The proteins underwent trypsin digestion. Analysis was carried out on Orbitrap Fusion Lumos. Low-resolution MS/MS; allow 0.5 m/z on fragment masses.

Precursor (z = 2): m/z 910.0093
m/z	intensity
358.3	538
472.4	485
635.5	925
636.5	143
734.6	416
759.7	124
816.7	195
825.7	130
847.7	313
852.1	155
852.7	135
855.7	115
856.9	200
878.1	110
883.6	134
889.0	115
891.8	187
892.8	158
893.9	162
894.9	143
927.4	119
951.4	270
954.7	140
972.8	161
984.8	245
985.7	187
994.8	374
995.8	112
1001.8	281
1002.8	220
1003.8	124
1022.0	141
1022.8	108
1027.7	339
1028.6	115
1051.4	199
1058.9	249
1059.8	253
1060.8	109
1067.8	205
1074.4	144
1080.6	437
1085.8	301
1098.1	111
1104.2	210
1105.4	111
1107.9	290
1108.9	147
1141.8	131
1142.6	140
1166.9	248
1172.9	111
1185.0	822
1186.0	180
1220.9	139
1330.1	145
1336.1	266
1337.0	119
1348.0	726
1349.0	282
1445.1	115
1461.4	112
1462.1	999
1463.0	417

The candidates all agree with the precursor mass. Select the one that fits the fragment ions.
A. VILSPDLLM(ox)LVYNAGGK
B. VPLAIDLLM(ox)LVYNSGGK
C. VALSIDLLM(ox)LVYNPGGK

VALSIDLLM(ox)LVYNPGGK, option C. In terms of matched b and y ions, the counts are 0 for A, 1 for B and 15 for C.

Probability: 99%
Annotated peaks:
* 358.3 = y4
* 472.4 = y5
* 635.5 = y6
* 734.6 = y7
* 847.7 = y8
* 994.8 = y9
* 1107.9 = y10
* 1220.9 = y11
* 1336.1 = y12
* 825.7 = b8
* 972.8 = b9
* 1085.8 = b10
* 1185.0 = b11
* 1348.0 = b12
* 1462.1 = b13
* 954.7 = b9-H2O
* 1067.8 = b10-H2O
* 1166.9 = b11-H2O
* 1330.1 = b12-H2O
* 1445.1 = b13-NH3
* 636.5 = y6 M+1
* 995.8 = y9 M+1
* 1108.9 = y10 M+1
* 1186.0 = b11 M+1
* 1337.0 = y12 M+1
* 1349.0 = b12 M+1
* 1463.0 = b13 M+1